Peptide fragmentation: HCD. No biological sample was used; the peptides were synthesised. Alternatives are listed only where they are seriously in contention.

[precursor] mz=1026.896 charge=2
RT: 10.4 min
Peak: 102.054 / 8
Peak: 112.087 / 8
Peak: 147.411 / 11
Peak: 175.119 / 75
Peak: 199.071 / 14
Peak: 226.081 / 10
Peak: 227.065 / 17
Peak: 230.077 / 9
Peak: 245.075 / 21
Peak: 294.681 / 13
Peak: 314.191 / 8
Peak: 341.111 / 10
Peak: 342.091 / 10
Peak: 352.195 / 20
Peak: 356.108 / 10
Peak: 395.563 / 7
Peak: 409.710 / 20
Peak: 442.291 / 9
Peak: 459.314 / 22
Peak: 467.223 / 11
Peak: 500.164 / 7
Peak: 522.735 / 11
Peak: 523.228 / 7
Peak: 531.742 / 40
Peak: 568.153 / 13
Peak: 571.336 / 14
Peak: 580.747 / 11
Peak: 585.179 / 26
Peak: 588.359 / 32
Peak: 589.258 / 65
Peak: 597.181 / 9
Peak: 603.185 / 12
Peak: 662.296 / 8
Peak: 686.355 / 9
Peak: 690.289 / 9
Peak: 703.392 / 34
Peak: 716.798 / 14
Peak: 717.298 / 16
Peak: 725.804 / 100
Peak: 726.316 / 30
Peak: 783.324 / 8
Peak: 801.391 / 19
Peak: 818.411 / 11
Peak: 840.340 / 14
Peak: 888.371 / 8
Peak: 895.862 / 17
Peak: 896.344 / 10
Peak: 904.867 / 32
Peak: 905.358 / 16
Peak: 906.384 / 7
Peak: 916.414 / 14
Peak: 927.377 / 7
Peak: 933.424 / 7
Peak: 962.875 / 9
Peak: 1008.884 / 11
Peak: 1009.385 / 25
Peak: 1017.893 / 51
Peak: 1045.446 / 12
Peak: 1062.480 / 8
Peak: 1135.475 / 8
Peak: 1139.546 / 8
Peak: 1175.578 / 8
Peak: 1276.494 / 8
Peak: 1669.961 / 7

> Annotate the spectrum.
102.054 -> a1 | 112.087 -> immonium R-NH3 | 175.119 -> y1 | 227.065 -> b2-H2O | 230.077 -> int(ND) | 245.075 -> b2 | 314.191 -> y2-NH3 | 356.108 -> b3-H2O | 442.291 -> y3-NH3 | 459.314 -> y3 | 522.735 -> y8-H2O++ | 523.228 -> y8-NH3++ | 531.742 -> y8++ | 571.336 -> y4-NH3 | 580.747 -> y9-NH3++ | 585.179 -> b5-H2O | 588.359 -> y4 | 589.258 -> y9++ | 603.185 -> b5 | 686.355 -> y5-NH3 | 690.289 -> y11++ | 703.392 -> y5 | 716.798 -> y12-H2O++ | 717.298 -> y12-NH3++ | 725.804 -> y12++ | 783.324 -> y13++ | 801.391 -> y6-NH3 | 818.411 -> y6 | 840.340 -> y14++ | 895.862 -> y15-H2O++ | 896.344 -> y15-NH3++ | 904.867 -> y15++ | 916.414 -> y7-NH3 | 933.424 -> y7 | 1017.893 -> prec-H2O++ | 1045.446 -> y8-NH3 | 1062.480 -> y8

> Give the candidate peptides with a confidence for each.
EDENDASDDEDDDEKRR
Confidence: 0.99

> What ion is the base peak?
The identity of the m/z 725.804 peak is y12++: the last 12 residues (ASDDEDDDEKRR), charge 2+.

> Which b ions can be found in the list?
b2 and b5.